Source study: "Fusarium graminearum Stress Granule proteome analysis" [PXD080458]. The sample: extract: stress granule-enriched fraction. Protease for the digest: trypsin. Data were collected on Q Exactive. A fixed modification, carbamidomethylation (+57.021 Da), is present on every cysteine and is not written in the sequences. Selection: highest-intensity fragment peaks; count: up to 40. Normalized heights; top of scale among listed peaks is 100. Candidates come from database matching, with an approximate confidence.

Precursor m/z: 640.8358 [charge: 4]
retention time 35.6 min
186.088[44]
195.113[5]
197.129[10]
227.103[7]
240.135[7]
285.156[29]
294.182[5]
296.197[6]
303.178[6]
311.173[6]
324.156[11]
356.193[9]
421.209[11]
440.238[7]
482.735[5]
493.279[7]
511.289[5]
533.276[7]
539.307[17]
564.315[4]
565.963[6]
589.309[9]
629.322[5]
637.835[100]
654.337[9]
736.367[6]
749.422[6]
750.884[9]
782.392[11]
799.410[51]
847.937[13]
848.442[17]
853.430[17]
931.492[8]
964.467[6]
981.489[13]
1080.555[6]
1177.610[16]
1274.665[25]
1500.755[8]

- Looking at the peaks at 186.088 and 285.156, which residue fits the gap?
  Here the gap is 99.068, a match for valine (V) with its residue mass of 99.068.

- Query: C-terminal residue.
  Residue: arginine (R).

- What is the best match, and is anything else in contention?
  - ANVAPVVGTGPPPEPPVQAQDVHQR (almost certain, 99%)

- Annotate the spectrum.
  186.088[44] b2
195.113[5] int PP
197.129[10] int PV
227.103[7] int PE
240.135[7] ?
285.156[29] b3
294.182[5] int PPV
296.197[6] int PVV
303.178[6] y2
311.173[6] ?
324.156[11] int PPE
356.193[9] b4
421.209[11] int PPPE
440.238[7] y3
482.735[5] y8-NH3++
493.279[7] int PPVQA
511.289[5] int PVVGTG
533.276[7] y14+++
539.307[17] y4
564.315[4] ?
565.963[6] ?
589.309[9] y10++
629.322[5] y11-NH3++
637.835[100] y11++
654.337[9] y5
736.367[6] ?
749.422[6] ?
750.884[9] y13++
782.392[11] y6
799.410[51] y14++
847.937[13] y15++
848.442[17] y15++ isotope
853.430[17] y7
931.492[8] ?
964.467[6] y8-NH3
981.489[13] y8
1080.555[6] y9
1177.610[16] y10
1274.665[25] y11
1500.755[8] y13

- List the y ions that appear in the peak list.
  y2, y3, y4, y5, y6, y7, y8, y9, y10, y11, y13, y14 and y15.